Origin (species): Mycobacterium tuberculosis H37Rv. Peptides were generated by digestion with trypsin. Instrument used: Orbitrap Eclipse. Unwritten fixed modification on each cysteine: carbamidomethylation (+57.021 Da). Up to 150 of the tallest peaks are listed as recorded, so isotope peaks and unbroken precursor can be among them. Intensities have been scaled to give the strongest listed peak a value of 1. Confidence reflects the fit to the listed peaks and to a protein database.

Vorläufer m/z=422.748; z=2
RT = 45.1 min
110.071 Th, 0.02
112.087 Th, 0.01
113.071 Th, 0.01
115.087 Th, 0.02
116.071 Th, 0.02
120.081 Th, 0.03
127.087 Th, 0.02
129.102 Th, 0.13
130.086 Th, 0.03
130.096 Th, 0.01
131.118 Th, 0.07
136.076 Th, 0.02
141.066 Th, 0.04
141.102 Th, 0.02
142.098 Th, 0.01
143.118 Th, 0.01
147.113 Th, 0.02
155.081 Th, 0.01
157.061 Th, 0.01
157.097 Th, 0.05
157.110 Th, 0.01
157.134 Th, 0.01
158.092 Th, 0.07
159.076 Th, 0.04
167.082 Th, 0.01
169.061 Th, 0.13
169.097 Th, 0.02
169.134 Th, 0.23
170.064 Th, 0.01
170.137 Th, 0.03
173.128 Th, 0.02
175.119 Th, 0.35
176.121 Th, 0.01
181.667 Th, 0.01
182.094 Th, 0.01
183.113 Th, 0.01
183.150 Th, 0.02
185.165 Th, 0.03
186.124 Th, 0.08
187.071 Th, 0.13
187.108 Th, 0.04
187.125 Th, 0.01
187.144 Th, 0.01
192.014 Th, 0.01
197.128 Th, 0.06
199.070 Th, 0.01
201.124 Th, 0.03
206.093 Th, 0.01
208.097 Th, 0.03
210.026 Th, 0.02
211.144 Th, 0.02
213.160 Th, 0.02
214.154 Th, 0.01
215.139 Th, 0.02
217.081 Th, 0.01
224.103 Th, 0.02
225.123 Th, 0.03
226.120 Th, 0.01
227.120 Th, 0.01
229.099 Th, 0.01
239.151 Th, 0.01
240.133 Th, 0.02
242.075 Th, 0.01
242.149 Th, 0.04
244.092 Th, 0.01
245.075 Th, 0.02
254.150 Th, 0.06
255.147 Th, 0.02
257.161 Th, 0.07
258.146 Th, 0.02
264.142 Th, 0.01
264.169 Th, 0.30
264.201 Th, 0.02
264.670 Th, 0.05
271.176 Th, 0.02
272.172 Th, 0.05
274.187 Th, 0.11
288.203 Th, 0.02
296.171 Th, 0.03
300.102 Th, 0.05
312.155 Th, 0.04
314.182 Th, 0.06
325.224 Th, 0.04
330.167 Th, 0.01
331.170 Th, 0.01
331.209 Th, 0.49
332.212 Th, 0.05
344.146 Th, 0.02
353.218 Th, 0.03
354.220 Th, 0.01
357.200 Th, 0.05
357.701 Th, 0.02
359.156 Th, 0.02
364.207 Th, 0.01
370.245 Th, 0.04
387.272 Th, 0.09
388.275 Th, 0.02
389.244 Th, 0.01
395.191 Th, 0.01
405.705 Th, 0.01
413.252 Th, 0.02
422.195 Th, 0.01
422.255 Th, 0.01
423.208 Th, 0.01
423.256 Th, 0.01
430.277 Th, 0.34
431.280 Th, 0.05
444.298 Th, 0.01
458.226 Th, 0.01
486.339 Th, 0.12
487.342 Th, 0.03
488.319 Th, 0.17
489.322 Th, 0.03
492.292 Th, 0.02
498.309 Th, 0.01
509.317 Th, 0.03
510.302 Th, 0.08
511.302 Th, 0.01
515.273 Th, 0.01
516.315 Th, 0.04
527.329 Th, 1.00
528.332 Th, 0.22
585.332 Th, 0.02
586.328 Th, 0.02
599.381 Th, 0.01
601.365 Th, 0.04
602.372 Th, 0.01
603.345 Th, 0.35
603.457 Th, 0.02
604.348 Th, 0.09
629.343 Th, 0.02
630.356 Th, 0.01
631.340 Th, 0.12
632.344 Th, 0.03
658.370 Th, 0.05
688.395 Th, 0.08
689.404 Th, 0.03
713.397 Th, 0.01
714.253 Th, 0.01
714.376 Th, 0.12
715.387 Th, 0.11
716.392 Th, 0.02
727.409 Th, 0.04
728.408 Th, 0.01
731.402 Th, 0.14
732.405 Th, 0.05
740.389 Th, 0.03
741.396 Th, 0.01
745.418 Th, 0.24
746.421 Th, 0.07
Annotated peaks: 175.119 y1 +R | 274.187 y2 +V | 387.272 y3 +L | 486.339 y4 +V | 601.365 y5 +D | 688.395 y6 +S | 745.418 y7 +G | 157.097 b2 +VG | 359.156 b4 +SD | 458.226 b5 +V | 157.110 y1-H2O | 158.092 y1-NH3 | 257.161 y2-NH3 | 370.245 y3-NH3 | 727.409 y7-H2O | 364.207 y7-H2O²⁺ | 226.120 b3-H2O | 129.102 a2 | 112.087 immonium R-NH3 | 176.121 y1 13C | 388.275 y3 13C | 487.342 y4 13C | 602.372 y5 13C | 689.404 y6 13C | 728.408 y7-H2O 13C | 746.421 y7 13C
Plausible peptides:
1. VGSDVLVR [0.99]
Mods: none; Monoisotopic mass: 843.4814 Da; Share of listed intensity explained: 21%; Backbone bonds with an ion: 7 of 7; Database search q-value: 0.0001; Order not shown by the fragments: none
Likely co-fragmented peptide: EGMPVGVR (2+), giving 187.071 b2 | 331.209 y3 | 430.277 y4 | 527.329 y5 | 658.370 y6 | 715.387 y7